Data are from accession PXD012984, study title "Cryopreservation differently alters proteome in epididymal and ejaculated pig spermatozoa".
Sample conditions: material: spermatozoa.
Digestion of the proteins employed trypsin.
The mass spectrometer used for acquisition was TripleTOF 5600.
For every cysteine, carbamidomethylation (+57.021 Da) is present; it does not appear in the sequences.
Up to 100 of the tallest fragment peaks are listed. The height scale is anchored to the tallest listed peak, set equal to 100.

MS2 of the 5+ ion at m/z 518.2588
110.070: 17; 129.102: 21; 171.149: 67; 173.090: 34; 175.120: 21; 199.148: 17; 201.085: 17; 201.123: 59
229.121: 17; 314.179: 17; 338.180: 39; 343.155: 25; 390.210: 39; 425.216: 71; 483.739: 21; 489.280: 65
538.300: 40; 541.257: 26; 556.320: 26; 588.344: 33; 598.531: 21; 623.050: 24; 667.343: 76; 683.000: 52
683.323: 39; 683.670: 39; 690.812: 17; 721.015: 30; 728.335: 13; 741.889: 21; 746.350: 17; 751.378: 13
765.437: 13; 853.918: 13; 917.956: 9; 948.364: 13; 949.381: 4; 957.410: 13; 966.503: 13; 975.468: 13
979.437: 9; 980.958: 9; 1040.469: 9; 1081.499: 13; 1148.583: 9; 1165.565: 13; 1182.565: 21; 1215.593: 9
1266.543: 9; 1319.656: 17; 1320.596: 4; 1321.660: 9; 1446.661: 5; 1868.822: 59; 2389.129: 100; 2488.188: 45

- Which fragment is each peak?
  175.12 y(1)+; 338.18 y(2)+; 425.22 y(3)+; 538.30 y(4)+; 667.34 y(5)+; 966.50 y(8)+; 541.26 y(9)++; 1182.57 y(10)+; 1319.66 y(11)+; 917.96 y(15)++; 975.47 y(16)++; 683.00 y(17)+++; 721.02 y(18)+++; 2389.13 y(20)+; 2488.19 y(21)+; 1165.57 y(10)-NH3+; 171.15 a(2)+; 201.12 int. IS; 229.12 int. DL; 110.07 imm(H)

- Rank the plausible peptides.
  {"VVDLNPDKNCIHTDNGKEISYR": "99%"}

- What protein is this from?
  Sulfide:quinone oxidoreductase, mitochondrial (SQOR, F1SN58), residues 118 to 139 (shared; other genes: 5).

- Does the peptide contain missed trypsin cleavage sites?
  The peptide has 2, after K8 and K17.

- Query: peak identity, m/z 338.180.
  The ion y(2)+ accounts for m/z 338.180: the last 2 residues (YR), charge 1+.

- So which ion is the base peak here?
  m/z 2389.129 corresponds to y(20)+, i.e. the last 20 residues (DLNPDKNCIHTDNGKEISYR), charge 1+.